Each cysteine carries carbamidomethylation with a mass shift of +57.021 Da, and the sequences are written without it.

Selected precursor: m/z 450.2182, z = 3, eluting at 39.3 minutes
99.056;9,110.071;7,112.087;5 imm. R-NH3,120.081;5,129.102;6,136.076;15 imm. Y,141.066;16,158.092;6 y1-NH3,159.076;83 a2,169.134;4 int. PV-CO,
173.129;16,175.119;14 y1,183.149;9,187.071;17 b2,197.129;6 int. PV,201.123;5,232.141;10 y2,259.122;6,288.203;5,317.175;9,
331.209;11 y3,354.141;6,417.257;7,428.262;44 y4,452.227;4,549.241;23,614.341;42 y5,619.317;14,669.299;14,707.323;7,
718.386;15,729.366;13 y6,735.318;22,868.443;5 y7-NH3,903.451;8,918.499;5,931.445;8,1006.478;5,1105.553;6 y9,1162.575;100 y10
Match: DAGGYRDWPVGR
Conf.: very strong
Molecular formula: C59H85N19O18
Theoretical neutral mass: 1347.6320 Da
Mass error: +0.6 ppm
Share of listed intensity explained: 62%
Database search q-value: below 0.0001

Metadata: The sample under study is from Schistosoma mansoni. The protease here was trypsin.